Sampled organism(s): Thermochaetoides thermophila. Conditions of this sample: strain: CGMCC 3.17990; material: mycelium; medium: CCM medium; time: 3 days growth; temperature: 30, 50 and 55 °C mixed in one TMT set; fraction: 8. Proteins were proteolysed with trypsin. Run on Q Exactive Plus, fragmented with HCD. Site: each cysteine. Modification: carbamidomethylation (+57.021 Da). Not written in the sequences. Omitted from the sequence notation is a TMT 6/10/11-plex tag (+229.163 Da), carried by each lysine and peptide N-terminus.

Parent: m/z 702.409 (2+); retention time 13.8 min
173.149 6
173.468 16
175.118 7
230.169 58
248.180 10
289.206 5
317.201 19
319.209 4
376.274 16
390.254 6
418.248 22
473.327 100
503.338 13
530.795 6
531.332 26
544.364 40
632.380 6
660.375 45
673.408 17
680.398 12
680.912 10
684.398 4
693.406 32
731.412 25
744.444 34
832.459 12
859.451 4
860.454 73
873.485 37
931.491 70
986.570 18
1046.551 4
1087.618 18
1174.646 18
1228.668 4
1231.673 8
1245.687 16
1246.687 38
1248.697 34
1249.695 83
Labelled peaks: {"376.274": "y1 +K", "473.327": "y2 +P", "544.364": "y3 +A", "673.408": "y4 +E", "744.444": "y5 +A", "873.485": "y6 +E", "986.570": "y7 +I", "1087.618": "y8 +T", "317.201": "b1 +S", "418.248": "b2 +T", "531.332": "b3 +I", "660.375": "b4 +E", "731.412": "b5 +A", "860.454": "b6 +E", "931.491": "b7 +A", "289.206": "a1", "390.254": "a2", "503.338": "a3", "632.380": "a4", "832.459": "a6", "693.406": "parent-H2O^2", "230.169": "tag ion"}
Putative peptide: STIEAEAPK, probability 0.99
Calculated mass: 1402.8073 Da | Matched intensity: 71% | Bonds covered: 8 of 8 | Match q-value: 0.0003 | From protein: Probable alpha/beta-glucosidase agdC (CTHT_0050770, G0SD45) | Precursor neutral mass: 1402.803 Da | Order taken from the database: none